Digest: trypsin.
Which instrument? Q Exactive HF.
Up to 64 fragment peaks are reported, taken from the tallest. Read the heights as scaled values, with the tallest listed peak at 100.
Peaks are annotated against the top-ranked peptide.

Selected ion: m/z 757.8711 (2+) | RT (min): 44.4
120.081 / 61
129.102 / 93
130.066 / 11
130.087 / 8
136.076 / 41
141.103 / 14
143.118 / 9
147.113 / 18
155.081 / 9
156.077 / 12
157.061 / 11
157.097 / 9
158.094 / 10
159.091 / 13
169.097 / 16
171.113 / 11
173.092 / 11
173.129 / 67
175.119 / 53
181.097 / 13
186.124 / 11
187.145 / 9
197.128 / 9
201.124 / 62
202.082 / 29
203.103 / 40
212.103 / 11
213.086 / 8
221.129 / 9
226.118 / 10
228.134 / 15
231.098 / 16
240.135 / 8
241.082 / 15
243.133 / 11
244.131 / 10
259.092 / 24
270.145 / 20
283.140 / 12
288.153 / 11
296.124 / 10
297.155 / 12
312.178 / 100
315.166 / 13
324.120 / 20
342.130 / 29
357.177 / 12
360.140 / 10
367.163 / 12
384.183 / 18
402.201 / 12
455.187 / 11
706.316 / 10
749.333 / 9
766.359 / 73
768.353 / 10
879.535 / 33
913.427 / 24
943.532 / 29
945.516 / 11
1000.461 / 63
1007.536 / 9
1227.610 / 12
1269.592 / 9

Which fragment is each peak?
175.119	y1
312.178	y2
766.359	y6
913.427	y7
1000.461	y8
201.124	b2
288.153	b3
402.201	b4
158.094	y1-NH3
749.333	y6-NH3
270.145	b3-H2O
384.183	b4-H2O
173.129	a2
202.082	internal SN
212.103	internal PN
228.134	internal NI
297.155	internal LSN-H2O
315.166	internal LSN
455.187	internal PNQD
120.081	F immonium

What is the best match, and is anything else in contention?
SLSNISFPNQDHR
Assignment confidence: confident, 99%

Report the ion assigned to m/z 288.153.
What appears at m/z 288.153 is b3, namely the first 3 residues (SLS), charge 1+.

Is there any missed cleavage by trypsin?
No.